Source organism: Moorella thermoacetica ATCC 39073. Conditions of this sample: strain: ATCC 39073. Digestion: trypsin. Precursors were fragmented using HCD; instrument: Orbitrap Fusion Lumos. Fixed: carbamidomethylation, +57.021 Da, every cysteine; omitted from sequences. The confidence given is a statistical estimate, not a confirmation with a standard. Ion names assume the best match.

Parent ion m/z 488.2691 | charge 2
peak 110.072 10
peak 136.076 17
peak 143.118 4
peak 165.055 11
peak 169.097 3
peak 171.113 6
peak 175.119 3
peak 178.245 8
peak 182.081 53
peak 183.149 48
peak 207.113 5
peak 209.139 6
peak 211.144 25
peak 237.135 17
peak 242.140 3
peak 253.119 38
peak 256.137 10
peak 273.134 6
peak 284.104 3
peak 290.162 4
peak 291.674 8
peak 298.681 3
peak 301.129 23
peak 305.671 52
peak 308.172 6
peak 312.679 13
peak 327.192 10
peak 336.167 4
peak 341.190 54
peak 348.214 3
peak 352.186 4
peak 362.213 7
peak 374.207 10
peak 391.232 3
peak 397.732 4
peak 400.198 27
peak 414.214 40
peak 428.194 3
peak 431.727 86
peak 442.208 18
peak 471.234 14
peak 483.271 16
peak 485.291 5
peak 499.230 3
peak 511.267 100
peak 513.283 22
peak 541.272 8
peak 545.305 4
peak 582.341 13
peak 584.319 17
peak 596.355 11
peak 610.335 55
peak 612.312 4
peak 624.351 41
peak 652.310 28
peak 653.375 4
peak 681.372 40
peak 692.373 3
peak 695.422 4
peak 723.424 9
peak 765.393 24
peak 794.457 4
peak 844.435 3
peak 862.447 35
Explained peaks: y(1) +Y (182.08); y(2) +A (253.12); y(3) +V (352.19); y(5) +YH (652.31); y(6) +I (765.39); y(7) +P (862.45); y(7)^2 (431.73); b(2) +LP (211.14); b(5) +IYH (624.35); b(5)^2 (312.68); b(6) +V (723.42); b(6)^2 (362.21); b(7) +A (794.46); b(7)^2 (397.73); y(4)-H2O (471.23); a(2) (183.15); a(5) (596.36); a(6) (695.42); int. HVA (308.17); int. PIY (374.21); int. YHV (400.20); int. IYH (414.21); int. PIYH (511.27); int. IYHV (513.28); int. PIYHV (610.34); int. PIYHVA (681.37); Imm-H (110.07); Imm-Y (136.08)
Assignment: LPIYHVAY [99%]
Mods: none
Molecular formula: C49H70N10O11
Calculated monoisotopic mass: 974.5226 Da
Explained intensity: 69%
Cleavages seen: 6 of 7
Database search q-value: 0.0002
Observed mass: 974.524 Da
Cleavage: one end was not made by the enzyme
Order taken from the database: Y4-H5